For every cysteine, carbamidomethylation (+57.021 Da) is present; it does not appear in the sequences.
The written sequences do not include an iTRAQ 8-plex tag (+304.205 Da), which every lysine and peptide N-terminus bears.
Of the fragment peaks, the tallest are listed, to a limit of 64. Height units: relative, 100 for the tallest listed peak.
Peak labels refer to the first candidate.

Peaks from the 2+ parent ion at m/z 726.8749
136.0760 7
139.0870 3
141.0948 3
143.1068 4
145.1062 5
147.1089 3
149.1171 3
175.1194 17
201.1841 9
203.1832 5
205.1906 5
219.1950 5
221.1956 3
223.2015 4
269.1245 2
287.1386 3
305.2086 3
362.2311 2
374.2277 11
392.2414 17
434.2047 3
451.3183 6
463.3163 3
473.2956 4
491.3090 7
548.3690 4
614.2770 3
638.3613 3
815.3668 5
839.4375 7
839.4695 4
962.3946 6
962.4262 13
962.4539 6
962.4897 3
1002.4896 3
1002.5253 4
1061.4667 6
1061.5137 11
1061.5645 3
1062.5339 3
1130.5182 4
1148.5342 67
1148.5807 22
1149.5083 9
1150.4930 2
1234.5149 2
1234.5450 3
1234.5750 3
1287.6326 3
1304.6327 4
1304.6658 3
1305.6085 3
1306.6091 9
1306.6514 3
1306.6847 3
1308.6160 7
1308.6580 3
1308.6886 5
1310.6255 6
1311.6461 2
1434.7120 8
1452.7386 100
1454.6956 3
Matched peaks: 175.12 (y1), 815.37 (y6), 962.43 (y7), 1061.51 (y8), 392.24 (b1), 491.31 (b2), 839.47 (b5), 1002.53 (b6), 287.14 (y2-NH3), 434.20 (y3-NH3), 473.30 (b2-H2O), 463.32 (a2), 1452.74 (precursor), 136.08 (immonium Y)
Leading candidate: SVFSNYFER, 99%
Modified residues: only the fixed ones; Explained intensity: 40%; Backbone bonds with an ion: 6 of 8; Neutral mass: 1451.735 Da

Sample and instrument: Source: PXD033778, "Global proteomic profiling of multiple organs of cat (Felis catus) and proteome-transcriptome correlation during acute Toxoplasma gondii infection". The biological material was derived from Felis catus. Sample conditions: time: 7 days post-infection. Digestion: trypsin. Instrument: TripleTOF 5600.